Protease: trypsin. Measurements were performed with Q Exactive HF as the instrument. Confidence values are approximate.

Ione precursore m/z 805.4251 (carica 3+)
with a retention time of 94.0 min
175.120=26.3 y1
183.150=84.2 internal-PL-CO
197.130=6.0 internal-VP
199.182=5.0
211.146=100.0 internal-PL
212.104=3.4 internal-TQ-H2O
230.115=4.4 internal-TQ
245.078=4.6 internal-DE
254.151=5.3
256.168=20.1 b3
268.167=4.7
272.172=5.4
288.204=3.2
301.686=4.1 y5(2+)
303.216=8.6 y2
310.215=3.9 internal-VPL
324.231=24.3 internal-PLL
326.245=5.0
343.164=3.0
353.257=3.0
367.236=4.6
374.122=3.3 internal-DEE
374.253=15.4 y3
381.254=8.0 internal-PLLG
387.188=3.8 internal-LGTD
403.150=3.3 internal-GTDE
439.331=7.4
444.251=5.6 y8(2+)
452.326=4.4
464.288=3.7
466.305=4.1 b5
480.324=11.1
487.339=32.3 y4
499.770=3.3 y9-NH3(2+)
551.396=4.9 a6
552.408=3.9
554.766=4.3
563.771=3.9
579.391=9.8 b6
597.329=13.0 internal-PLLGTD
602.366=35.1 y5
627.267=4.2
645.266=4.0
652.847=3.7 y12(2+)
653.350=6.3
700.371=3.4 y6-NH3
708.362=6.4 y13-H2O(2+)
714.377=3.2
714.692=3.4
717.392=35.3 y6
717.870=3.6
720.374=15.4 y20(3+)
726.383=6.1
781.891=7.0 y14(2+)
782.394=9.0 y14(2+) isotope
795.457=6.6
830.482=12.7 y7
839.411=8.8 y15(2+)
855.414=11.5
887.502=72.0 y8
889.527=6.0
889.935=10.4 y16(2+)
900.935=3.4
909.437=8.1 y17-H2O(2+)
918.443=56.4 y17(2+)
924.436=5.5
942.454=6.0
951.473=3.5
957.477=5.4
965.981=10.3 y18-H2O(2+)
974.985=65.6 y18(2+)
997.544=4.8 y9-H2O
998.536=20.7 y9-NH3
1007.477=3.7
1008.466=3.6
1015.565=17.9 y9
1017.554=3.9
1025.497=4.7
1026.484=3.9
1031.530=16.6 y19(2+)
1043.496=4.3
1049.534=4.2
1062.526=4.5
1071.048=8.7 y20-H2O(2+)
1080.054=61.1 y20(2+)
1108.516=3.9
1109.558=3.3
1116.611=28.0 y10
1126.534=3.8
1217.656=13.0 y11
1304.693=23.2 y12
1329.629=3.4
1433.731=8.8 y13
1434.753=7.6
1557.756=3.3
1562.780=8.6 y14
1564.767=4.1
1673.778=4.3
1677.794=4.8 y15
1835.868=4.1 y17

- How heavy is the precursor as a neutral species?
  Applying (m/z − 1.00728) × 3 yields 2413.253 Da.

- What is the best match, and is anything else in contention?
  GVVPLLGTDEESTTQGLDDLAKR (99%)